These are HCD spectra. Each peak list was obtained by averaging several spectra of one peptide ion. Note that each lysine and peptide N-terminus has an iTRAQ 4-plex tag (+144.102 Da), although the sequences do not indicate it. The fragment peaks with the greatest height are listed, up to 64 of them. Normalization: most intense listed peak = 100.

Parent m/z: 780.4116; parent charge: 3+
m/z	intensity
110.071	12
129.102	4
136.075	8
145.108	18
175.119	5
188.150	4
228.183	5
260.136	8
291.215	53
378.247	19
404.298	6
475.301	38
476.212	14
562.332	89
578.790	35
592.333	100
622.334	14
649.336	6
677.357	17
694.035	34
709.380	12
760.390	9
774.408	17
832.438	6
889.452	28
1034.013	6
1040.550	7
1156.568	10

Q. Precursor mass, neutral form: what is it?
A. Neutral mass = 3 × (m/z − 1.00728) = 2338.213 Da.

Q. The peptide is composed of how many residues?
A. 17 residues in total.

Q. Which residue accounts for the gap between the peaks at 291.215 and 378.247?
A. They sit 87.032 apart, and that matches serine (S) (residue mass 87.032).

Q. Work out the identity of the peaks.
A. y1 +K (291.215), y2 +S (378.247), y3 +P (475.301), y4 +S (562.332), y5 +D (677.357), y8^2+ +SFK (592.333), y16^2+ (1040.550), y16^3+ (694.035), b1 +D (260.136), b3 +SE (476.212), b9 (1156.568), b9^2+ (578.790), b13^2+ (889.452), parent-H2O^3+ (774.408), DSFK internal (622.334), intact tag (145.108)

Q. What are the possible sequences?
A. DSEAQRLPDSFKDSPSK
Probability: 0.99